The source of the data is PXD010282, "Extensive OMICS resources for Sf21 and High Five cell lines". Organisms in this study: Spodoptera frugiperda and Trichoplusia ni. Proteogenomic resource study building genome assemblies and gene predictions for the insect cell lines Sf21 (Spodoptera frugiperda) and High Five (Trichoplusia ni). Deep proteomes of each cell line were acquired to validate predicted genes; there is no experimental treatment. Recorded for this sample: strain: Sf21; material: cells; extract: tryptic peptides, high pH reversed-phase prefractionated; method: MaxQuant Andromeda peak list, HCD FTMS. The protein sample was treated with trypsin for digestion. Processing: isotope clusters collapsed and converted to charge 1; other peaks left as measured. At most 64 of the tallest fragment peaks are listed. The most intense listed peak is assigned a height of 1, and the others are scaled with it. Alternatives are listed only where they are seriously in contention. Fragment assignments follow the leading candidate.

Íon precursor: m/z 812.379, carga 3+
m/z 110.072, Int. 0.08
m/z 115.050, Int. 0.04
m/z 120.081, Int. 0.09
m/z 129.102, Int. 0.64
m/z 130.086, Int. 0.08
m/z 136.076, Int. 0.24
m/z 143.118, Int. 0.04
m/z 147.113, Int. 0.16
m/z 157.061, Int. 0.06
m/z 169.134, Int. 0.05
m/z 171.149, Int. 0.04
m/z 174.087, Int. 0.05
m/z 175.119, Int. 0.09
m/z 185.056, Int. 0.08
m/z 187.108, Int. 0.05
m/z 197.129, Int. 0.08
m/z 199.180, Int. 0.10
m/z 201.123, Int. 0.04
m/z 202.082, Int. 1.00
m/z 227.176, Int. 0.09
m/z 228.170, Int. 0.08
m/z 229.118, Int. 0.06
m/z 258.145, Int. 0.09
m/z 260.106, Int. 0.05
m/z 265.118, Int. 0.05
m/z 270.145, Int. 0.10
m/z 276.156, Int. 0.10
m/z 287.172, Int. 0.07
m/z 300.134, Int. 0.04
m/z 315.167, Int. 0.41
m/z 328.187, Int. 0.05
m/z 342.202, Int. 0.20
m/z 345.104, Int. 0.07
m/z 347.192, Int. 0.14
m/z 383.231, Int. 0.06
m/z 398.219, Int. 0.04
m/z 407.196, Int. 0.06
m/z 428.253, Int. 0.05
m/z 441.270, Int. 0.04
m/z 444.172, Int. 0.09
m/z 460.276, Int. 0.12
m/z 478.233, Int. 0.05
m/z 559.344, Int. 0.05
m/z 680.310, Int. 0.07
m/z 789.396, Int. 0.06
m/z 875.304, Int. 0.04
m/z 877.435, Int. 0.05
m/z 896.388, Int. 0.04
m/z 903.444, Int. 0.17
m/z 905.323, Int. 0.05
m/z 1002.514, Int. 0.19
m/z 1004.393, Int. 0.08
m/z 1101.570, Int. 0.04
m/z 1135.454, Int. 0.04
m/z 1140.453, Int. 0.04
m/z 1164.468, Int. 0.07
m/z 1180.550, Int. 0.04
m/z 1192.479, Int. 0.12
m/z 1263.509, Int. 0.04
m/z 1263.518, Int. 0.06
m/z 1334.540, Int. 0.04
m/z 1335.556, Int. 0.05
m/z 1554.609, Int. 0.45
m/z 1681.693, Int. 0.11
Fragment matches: y1 147.113 | y2 276.156 | y3 347.192 | y4 460.276 | y5 559.344 | y7 789.396 | y8 903.444 | y9 1002.514 | y10 1101.570 | b10 1135.454 | b11 1192.479 | b12 1263.518 | b13 1334.540 | y1-18 129.102 | y1-17 130.086 | y2-18 258.145 | b8-18^2+ 444.172 | int. MGA 260.106 | int. DVI 328.187 | int. NDD 345.104 | immonium H 110.072 | immonium Y 136.076
Sequence: YMN(deam)GHSDVVMGAAVVNDDVIAEK (0.85)
Elemental formula: C103H163N27O37S2; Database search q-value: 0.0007; Organism: Spodoptera frugiperda